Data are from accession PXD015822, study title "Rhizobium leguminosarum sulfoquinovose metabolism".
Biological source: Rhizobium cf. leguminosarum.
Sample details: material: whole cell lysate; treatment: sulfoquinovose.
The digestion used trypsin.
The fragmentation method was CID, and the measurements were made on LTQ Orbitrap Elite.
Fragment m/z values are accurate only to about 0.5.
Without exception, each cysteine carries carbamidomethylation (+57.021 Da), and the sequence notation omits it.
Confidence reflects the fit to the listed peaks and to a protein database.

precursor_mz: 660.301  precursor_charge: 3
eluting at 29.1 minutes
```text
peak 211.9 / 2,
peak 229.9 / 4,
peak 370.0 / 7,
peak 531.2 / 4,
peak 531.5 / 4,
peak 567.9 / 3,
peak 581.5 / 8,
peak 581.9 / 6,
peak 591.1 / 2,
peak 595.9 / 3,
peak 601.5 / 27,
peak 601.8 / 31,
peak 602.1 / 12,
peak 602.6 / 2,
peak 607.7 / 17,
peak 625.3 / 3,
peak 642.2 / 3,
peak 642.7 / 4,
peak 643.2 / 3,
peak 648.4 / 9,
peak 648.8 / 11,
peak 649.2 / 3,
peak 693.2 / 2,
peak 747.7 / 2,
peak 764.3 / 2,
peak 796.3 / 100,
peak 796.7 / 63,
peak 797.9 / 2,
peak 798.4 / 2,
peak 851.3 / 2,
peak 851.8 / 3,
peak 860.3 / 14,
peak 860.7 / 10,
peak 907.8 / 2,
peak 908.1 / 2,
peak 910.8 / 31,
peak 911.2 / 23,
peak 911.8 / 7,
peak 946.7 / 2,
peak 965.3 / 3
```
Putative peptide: SATQPEIAMTEDKDEADK (confidence 90%)
Theoretical neutral mass: 1977.8837 Da
Explained intensity: 47%
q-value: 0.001
Measured neutral mass: 1977.881 Da
Order not fixed by the main ion series: S1-A2, P5-A8, M9-K18
Fragment matches: 796.3 is y14++; 531.5 is y14+++; 860.3 is y15++; 910.8 is y16++; 607.7 is y16+++; 798.4 is b8; 601.8 is y16-H2O+++; 370.0 is b4-H2O